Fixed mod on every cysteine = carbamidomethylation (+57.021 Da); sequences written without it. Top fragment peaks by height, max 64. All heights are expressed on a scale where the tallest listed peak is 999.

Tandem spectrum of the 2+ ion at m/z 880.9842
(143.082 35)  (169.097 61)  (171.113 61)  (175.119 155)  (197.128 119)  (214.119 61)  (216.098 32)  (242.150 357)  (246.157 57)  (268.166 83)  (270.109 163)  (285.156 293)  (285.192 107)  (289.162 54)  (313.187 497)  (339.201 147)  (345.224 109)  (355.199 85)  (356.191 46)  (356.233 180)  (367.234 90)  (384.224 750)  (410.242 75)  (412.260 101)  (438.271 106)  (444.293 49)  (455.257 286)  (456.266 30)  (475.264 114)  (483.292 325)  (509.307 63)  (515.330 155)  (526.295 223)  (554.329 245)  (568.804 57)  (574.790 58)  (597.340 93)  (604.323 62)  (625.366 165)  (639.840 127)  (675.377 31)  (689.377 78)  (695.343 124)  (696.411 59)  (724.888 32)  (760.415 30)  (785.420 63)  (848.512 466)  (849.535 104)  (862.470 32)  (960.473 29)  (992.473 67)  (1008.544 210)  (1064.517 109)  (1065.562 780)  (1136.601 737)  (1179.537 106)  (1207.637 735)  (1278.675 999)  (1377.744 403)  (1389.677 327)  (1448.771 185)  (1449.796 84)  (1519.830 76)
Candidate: AAVAAVAAAGCPHVAVVAR (99%)
PTMs: only the fixed ones; Formula: C76H129N25O21S; Explained intensity: 70%; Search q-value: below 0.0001; Protein: Shikimate 5-dehydrogenase (aroE, Q0RF68); Location: 129-147; Species: Frankia alni; Observed mass: 1759.954 Da
Ion assignments: 175.119 y1, 246.157 y2, 345.224 y3, 444.293 y4, 515.330 y5, 848.512 y8, 1008.544 y9, 1065.562 y10, 1136.601 y11, 568.804 y11²⁺, 1207.637 y12, 604.323 y12²⁺, 1278.675 y13, 639.840 y13²⁺, 1377.744 y14, 689.377 y14²⁺, 1448.771 y15, 724.888 y15²⁺, 1519.830 y16, 760.415 y16²⁺, 143.082 b2, 242.150 b3, 313.187 b4, 384.224 b5, 483.292 b6, 554.329 b7, 625.366 b8, 696.411 b9, 285.192 a4, 171.113 internal AV, 214.119 internal AAA
Probable second peptide in the scan: SANTPLDCTQTVSVGGR/2 at m/z 881.92, with 289.162 y3, 475.264 y5, 675.377 y7, 1064.517 y10, 1179.537 y11, 1389.677 y13

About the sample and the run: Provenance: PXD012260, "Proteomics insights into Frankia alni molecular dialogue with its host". The sample was prepared from Frankia alni ACN14a. Experimental condition: strain: ACN14a. Enzyme used for proteolysis: trypsin. The mass spectrometer used for acquisition was Q Exactive.